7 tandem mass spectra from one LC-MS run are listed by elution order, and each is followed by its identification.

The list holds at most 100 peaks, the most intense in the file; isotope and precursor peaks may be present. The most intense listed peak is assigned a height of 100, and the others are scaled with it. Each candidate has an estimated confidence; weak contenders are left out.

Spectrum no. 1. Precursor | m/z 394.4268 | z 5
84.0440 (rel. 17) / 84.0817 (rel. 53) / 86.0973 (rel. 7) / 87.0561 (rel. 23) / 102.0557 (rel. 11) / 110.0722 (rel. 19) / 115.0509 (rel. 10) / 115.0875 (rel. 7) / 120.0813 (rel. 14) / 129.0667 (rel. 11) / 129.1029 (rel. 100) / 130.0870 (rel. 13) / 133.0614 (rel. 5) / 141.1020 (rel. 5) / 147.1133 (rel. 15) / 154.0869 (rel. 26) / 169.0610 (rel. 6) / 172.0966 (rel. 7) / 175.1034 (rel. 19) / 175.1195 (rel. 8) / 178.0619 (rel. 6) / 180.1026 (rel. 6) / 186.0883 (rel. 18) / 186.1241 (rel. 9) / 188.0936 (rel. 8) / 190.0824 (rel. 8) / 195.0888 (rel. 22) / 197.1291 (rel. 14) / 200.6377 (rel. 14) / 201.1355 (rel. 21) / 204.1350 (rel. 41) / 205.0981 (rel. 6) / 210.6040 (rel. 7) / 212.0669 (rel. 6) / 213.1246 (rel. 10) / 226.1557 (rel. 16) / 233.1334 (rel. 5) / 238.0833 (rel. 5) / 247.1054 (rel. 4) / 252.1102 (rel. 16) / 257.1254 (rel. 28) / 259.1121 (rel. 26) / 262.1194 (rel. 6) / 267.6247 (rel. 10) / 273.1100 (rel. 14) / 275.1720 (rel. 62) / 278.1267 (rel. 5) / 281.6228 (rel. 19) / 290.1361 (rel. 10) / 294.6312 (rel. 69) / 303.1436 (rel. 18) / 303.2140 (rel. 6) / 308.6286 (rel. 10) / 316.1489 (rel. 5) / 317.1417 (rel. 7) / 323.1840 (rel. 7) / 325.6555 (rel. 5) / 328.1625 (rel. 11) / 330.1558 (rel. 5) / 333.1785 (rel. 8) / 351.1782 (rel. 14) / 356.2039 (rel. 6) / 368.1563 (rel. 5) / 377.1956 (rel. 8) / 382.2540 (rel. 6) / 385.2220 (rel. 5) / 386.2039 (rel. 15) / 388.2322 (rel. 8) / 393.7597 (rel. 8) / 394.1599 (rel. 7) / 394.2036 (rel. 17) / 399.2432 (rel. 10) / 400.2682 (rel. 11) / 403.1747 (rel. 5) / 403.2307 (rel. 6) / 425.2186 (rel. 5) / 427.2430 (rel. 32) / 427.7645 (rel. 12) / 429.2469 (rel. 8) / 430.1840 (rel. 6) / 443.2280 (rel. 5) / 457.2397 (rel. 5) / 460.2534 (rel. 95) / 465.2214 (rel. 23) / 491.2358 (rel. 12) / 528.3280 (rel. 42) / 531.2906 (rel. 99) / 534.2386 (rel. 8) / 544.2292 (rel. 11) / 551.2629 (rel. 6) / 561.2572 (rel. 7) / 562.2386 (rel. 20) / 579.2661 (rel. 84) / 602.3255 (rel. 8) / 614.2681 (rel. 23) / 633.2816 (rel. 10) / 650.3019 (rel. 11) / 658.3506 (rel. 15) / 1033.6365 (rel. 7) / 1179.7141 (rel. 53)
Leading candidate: PKRKVSSAEGAAKEEPKR
Conf.: fairly confident, 90%
Precursor mass error: +3.2 ppm
Explained intensity: 10%
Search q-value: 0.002
Species: Homo sapiens
Identified fragments:
175.12: y1+
303.21: y2+
400.27: y3+
200.64: y3++
658.35: y5+
429.25: y7++
226.16: b2+
382.25: b3+
427.76: b8++
84.04: Imm-E-H2O
84.08: Imm-K-NH3
102.06: Imm-E

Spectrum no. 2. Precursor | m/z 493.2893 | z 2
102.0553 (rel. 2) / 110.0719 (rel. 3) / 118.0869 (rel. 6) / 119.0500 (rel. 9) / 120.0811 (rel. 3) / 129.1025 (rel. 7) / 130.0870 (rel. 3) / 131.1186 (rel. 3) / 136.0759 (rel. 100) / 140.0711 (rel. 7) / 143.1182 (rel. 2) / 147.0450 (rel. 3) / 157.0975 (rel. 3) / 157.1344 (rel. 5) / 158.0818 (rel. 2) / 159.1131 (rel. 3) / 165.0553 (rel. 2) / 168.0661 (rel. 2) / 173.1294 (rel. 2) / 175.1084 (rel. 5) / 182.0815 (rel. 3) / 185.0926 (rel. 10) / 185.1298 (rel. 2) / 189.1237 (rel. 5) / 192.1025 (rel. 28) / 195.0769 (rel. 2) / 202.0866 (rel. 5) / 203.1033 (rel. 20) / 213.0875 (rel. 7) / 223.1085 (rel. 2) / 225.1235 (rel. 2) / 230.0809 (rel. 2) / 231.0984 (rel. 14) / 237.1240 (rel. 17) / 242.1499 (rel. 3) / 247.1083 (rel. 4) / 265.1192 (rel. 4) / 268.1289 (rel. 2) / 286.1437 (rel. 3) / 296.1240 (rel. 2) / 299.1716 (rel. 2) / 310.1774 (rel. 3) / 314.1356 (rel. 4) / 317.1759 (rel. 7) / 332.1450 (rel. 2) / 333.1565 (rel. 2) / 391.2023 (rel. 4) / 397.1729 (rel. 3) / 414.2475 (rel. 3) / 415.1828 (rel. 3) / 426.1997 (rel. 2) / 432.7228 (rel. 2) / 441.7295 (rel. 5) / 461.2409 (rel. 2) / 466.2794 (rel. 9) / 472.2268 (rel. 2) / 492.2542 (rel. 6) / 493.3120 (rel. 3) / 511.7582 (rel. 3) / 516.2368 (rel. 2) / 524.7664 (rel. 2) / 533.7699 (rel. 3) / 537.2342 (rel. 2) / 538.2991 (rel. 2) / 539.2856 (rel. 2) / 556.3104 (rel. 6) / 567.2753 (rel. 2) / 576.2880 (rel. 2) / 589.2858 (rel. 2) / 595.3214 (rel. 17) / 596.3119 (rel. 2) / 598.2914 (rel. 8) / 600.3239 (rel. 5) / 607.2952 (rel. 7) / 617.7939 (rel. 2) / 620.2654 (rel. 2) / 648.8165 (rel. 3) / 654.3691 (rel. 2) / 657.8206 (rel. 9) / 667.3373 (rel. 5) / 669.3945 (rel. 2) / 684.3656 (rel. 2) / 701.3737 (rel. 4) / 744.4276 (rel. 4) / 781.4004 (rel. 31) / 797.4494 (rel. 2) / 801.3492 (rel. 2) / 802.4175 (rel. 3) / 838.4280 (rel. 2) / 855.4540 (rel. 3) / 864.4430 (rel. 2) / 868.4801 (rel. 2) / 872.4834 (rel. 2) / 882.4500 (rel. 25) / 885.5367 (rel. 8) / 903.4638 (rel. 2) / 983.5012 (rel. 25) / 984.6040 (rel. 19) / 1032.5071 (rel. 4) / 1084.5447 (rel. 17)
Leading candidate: IQDKAIQAV
Conf.: fairly confident, 90%
Precursor mass error: +3.7 ppm
Explained intensity: 7%
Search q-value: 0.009
Species: Homo sapiens
Identified fragments:
118.09: y1+
189.12: y2+
744.43: y7+
872.48: y8+
242.15: b2+
556.31: b5+
669.39: b6+
797.45: b7+
868.48: b8+
299.17: y3-H2O+
855.45: y8-NH3+
225.12: b2-NH3+
538.30: b5-H2O+
539.29: b5-NH3+

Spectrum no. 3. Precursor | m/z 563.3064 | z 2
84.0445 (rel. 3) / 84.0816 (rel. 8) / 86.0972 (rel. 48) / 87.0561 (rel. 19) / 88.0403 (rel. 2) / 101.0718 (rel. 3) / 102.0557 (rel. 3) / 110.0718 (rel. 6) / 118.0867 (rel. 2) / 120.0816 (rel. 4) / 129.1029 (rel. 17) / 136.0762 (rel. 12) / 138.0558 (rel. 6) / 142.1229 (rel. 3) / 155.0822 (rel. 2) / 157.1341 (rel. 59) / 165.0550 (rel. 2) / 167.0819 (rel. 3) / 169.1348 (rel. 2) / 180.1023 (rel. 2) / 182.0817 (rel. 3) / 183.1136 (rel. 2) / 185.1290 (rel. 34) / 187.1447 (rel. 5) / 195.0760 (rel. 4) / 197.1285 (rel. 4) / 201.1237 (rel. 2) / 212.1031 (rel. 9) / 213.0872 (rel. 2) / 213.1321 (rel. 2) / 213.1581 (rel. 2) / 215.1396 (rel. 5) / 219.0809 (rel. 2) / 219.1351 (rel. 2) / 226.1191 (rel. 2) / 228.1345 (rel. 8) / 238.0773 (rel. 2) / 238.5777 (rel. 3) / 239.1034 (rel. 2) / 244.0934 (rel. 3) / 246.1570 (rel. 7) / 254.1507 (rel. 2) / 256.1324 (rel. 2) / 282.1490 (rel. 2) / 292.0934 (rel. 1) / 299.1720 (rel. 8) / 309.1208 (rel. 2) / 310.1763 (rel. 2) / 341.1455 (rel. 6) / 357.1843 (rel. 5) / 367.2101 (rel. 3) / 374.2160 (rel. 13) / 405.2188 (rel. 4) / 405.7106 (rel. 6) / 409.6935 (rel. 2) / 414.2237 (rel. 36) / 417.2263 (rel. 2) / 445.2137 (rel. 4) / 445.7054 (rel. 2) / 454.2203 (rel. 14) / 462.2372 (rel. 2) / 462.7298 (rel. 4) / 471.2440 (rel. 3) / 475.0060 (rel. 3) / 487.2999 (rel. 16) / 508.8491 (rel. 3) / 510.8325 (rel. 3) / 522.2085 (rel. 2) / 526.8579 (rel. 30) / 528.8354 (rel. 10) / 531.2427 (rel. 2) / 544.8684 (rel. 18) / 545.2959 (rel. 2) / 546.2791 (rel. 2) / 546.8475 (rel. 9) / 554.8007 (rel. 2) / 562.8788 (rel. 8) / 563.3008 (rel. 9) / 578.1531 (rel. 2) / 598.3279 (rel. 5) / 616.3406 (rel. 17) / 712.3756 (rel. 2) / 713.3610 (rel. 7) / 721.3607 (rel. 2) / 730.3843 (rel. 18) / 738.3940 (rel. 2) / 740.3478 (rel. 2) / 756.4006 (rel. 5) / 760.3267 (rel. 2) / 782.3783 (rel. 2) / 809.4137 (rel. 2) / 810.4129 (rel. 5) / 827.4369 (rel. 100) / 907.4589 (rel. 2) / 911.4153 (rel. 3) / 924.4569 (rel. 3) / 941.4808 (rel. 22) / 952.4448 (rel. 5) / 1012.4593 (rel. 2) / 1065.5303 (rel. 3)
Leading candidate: ALNPNEIQRA
Conf.: confident, 99%
Precursor mass error: +3.9 ppm
Explained intensity: 62%
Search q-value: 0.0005
Species: Homo sapiens
Identified fragments:
246.16: y2+
374.22: y3+
487.30: y4+
616.34: y5+
730.38: y6+
827.44: y7+
414.22: y7++
941.48: y8+
471.24: y8++
185.13: b2+
299.17: b3+
598.33: y5-H2O+
712.38: y6-H2O+
713.36: y6-NH3+
810.41: y7-NH3+
405.22: y7-H2O++
405.71: y7-NH3++
924.46: y8-NH3+
462.24: y8-H2O++
462.73: y8-NH3++
282.15: b3-NH3+
157.13: a2+
212.10: int(NP)
228.13: int(LN)
244.09: int(NE)
341.15: int(PNE)
738.39: int(PNEIQR)
84.04: Imm-E-H2O
86.10: Imm-L/I
87.06: Imm-N
101.07: Imm-Q
102.06: Imm-E

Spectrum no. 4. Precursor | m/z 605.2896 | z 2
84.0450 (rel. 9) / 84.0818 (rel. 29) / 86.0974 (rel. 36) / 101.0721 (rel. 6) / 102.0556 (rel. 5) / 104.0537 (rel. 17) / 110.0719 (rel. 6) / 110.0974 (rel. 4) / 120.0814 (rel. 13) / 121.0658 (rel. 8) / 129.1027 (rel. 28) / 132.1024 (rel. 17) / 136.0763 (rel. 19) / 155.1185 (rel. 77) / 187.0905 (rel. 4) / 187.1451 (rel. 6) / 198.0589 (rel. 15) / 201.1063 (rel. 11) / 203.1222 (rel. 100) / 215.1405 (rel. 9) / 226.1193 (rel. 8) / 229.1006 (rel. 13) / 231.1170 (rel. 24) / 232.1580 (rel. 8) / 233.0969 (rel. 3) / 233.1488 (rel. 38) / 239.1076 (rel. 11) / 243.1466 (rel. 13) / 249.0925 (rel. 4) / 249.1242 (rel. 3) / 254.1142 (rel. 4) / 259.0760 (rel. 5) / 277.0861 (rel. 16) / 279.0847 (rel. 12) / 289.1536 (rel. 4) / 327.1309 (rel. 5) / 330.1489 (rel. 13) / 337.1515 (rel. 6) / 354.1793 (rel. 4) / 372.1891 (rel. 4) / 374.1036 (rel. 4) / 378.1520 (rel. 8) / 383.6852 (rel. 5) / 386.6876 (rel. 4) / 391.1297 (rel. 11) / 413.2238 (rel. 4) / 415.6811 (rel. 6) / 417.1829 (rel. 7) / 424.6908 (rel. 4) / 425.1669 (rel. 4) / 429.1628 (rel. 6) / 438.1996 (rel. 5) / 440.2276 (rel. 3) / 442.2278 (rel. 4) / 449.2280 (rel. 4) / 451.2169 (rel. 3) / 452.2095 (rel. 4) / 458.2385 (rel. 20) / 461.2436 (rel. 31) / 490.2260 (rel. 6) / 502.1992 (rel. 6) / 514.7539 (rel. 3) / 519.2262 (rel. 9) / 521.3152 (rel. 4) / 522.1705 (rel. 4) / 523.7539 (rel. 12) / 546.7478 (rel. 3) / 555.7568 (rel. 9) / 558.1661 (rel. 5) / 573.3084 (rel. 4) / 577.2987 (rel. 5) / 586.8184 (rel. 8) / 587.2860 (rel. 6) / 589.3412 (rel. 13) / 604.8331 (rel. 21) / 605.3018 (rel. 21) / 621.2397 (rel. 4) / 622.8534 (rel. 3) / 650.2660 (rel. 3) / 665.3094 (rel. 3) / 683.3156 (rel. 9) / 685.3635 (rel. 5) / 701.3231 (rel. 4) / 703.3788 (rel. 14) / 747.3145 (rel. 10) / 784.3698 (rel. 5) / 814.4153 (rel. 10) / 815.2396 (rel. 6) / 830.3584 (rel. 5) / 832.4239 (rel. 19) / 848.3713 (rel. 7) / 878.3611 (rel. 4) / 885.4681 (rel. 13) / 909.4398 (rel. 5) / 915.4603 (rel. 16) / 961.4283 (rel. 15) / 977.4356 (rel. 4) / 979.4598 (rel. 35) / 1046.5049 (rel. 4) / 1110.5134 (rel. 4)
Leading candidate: VMM(ox)ENKPMTL
Conf.: confident, 99%
Precursor mass error: +3.6 ppm
Explained intensity: 50%
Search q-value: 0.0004
Species: Homo sapiens
Identified fragments:
132.10: y1+
233.15: y2+
461.24: y4+
589.34: y5+
703.38: y6+
832.42: y7+
979.46: y8+
490.23: y8++
1110.51: y9+
555.76: y9++
231.12: b2+
378.15: b3+
621.24: b5+
977.44: b8+
215.14: y2-H2O+
685.36: y6-H2O+
814.42: y7-H2O+
915.46: y8-CH4SO+
458.24: y8-CH4SO++
1046.50: y9-CH4SO+
523.75: y9-CH4SO++
546.75: y9-H2O++
203.12: a2+
330.15: int(PMT)
354.18: int(ENK-H2O)
372.19: int(ENK)
391.13: int(M(ox)EN)
519.23: int(M(ox)ENK)
522.17: int(MM(ox)EN)
84.05: Imm-E-H2O
84.08: Imm-K-NH3
86.10: Imm-L/I
102.06: Imm-E
104.05: Imm-M

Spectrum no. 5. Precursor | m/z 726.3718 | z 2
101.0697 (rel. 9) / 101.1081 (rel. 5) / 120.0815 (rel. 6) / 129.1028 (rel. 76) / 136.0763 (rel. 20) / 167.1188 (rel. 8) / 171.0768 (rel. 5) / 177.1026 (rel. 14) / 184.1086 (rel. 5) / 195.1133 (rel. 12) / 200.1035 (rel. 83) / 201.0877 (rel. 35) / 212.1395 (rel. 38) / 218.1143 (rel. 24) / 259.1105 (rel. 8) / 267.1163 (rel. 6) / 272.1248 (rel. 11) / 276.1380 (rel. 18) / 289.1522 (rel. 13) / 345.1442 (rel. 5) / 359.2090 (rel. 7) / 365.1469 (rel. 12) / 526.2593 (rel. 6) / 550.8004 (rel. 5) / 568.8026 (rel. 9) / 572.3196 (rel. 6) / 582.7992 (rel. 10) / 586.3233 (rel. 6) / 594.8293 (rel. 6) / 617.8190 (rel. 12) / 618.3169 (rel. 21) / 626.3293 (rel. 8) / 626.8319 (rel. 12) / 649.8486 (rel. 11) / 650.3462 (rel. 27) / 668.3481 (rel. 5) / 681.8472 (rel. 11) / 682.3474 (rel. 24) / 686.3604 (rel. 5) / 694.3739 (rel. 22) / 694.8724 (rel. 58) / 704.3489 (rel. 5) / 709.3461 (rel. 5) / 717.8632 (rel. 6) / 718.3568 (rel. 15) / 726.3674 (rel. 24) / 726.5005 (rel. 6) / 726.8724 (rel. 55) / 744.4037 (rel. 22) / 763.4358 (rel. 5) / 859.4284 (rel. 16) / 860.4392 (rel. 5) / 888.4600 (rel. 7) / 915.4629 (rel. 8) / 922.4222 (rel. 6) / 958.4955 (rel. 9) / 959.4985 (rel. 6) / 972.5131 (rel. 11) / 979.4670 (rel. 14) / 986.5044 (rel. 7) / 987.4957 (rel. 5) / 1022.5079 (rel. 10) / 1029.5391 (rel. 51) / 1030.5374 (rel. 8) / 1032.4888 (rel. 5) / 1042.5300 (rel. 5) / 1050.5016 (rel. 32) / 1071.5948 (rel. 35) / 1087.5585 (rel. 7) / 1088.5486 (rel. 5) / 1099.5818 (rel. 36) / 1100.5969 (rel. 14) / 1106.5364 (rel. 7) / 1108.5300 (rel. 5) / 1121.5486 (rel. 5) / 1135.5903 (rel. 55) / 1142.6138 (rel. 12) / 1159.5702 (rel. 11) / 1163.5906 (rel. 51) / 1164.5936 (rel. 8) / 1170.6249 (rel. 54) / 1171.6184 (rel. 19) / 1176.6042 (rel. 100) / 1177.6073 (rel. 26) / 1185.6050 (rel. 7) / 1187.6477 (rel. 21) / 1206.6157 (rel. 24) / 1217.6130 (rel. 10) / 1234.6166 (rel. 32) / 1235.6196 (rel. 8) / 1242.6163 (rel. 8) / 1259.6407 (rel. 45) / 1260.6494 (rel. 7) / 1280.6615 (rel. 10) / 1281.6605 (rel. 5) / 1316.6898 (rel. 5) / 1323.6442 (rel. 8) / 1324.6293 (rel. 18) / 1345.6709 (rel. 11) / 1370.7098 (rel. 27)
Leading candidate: KM(ox)FGIDRDAIAQA
Conf.: confident, 99%
Precursor mass error: +3.6 ppm
Explained intensity: 55%
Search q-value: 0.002
Species: Homo sapiens
Identified fragments:
218.11: y2+
289.15: y3+
744.40: y7+
859.43: y8+
972.51: y9+
1029.54: y10+
1176.60: y11+
1323.64: y12+
276.14: b2+
979.47: b8+
1050.50: b9+
1163.59: b10+
1234.62: b11+
617.82: b11++
681.85: b12++
200.10: y2-H2O+
201.09: y2-NH3+
272.12: y3-NH3+
1159.57: y11-NH3+
1259.64: y12-CH4SO+
212.14: b2-CH4SO+
259.11: b2-NH3+
359.21: b3-CH4SO+
986.50: b9-CH4SO+
1032.49: b9-H2O+
1170.62: b11-CH4SO+
1217.61: b11-NH3+
1345.67: b12-NH3+
101.11: a1+
1022.51: a9+
1135.59: a10+
694.37: prec-CH4SO++
717.86: prec-NH3++
726.37: prec++
101.07: Imm-Q
120.08: Imm-F
860.44: y8+ 13C
1030.54: y10+ 13C
1164.59: b10+ 13C
1171.62: b11-CH4SO+ 13C
1177.61: y11+ 13C
1235.62: b11+ 13C
1260.65: y12-CH4SO+ 13C

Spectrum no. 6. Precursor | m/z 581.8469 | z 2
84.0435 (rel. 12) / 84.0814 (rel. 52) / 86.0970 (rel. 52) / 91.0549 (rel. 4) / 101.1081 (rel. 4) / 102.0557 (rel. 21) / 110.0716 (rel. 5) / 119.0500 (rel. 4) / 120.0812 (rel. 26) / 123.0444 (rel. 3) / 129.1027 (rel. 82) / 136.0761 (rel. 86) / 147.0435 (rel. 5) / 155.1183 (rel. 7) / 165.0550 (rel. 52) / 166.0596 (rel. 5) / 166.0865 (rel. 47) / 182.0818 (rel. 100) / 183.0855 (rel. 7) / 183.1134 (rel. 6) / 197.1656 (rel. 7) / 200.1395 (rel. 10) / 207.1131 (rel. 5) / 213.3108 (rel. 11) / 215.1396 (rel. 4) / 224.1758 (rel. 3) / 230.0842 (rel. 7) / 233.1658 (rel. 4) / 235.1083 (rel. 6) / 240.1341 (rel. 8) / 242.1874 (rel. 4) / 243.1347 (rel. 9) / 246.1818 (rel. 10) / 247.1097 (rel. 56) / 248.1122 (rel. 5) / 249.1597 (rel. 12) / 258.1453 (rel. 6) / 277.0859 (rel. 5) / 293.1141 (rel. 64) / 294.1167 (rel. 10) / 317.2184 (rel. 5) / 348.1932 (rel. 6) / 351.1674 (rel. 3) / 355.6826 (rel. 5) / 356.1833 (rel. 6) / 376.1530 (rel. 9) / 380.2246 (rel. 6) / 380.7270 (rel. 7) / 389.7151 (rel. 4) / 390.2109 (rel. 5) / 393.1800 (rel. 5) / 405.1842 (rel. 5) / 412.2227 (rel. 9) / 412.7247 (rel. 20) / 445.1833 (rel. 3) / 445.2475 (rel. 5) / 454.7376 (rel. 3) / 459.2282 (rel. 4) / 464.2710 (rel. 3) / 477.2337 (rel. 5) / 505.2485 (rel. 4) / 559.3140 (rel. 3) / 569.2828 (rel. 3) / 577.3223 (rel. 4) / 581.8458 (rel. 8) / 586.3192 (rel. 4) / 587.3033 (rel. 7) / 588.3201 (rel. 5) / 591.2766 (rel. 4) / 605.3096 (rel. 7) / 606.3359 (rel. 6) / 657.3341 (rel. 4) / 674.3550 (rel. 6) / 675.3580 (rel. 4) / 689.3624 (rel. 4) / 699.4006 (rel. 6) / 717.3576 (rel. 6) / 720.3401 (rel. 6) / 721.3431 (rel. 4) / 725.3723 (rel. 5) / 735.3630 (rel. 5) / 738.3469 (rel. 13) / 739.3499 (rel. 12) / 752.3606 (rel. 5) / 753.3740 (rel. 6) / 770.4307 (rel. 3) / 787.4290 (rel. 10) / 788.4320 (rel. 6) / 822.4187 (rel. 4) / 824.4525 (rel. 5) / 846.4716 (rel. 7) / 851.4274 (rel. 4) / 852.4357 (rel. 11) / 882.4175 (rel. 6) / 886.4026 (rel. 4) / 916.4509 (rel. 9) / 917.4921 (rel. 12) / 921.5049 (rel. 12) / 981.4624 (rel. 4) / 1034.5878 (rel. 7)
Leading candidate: KLAGSELFAKV
Conf.: fairly confident, 90%
Precursor mass error: +3.0 ppm
Explained intensity: 20%
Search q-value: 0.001
Species: Homo sapiens
Identified fragments:
246.18: y2+
317.22: y3+
921.50: y9+
1034.59: y10+
242.19: b2+
586.32: b6+
699.40: b7+
846.47: b8+
224.18: b2-H2O+
101.11: a1+
581.85: prec++
84.04: Imm-E-H2O
84.08: Imm-K-NH3
86.10: Imm-L/I
102.06: Imm-E
120.08: Imm-F
Likely interfering peptide: VM(ox)EKSFLEY, 2+, precursor 581.28. Ions: y1+ 182.08, b2+ 247.11, b3+ 376.15, b5+ 591.28, b6+ 738.35, b7+ 851.43

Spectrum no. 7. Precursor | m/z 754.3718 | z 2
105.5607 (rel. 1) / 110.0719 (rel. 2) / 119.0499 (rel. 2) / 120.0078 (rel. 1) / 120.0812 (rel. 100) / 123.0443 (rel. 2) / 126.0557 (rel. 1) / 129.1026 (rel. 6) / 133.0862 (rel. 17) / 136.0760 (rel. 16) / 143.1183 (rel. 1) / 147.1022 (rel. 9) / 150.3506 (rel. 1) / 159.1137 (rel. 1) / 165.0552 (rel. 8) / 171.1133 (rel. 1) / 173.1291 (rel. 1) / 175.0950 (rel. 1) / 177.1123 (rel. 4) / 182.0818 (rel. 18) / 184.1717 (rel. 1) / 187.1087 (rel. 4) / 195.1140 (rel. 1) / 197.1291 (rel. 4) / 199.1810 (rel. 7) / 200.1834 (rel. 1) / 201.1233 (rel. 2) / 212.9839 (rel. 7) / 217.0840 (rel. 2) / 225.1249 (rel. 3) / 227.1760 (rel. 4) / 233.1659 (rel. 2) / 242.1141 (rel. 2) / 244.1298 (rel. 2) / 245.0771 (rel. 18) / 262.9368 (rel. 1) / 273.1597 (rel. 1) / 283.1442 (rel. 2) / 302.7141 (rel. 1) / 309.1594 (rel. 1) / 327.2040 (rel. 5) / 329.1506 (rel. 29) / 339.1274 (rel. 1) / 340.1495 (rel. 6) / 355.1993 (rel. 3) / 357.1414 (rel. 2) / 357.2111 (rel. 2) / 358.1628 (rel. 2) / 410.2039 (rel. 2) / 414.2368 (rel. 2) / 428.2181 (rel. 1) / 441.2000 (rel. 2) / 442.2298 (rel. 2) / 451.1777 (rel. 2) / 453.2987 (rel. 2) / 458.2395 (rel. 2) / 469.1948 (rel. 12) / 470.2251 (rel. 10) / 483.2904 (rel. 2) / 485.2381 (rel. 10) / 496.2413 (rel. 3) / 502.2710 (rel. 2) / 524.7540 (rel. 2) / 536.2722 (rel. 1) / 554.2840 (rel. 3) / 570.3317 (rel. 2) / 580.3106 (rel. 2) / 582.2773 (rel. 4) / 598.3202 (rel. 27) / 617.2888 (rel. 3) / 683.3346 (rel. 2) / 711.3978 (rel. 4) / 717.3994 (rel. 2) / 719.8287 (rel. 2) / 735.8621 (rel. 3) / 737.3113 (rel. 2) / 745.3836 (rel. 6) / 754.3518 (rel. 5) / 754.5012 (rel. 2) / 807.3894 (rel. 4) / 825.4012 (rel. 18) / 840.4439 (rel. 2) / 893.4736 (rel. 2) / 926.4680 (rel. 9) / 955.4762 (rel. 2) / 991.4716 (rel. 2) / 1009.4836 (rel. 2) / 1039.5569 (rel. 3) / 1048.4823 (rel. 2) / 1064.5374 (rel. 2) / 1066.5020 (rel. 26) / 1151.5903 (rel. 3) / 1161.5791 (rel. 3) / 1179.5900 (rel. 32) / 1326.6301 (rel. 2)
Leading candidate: (pyro)-QIDEIKDPSGLFY
Conf.: confident, 99%
Precursor mass error: +3.2 ppm
Explained intensity: 63%
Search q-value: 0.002
Species: Homo sapiens
Identified fragments:
182.08: y1+
329.15: y2+
442.23: y3+
683.33: y6+
926.47: y8+
1039.56: y9+
225.12: b2+
340.15: b3+
469.19: b4+
582.28: b5+
825.40: b7+
1009.48: b9+
1066.50: b10+
1179.59: b11+
451.18: b4-H2O+
807.39: b7-H2O+
991.47: b9-H2O+
496.24: b9-H2O++
1048.48: b10-H2O+
524.75: b10-H2O++
1161.58: b11-H2O+
197.13: a2+
441.20: a4+
554.28: a5+
1151.59: a11+
143.12: int(GL-CO)
171.11: int(GL)
217.08: int(DE-CO)
242.11: int(PSG)
244.13: int(KD)
245.08: int(DE)
355.20: int(PSGL)
357.14: int(DPSG)
357.21: int(IKD)
358.16: int(IDE)
428.22: int(KDPS)
120.08: Imm-F
136.08: Imm-Y

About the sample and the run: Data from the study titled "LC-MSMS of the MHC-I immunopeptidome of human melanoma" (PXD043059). The biological material was derived from Homo sapiens. Recorded for this sample: extract: MHC class I immunoprecipitated peptides. The peptides were not produced by a protease digestion step. The data come from orbitrap.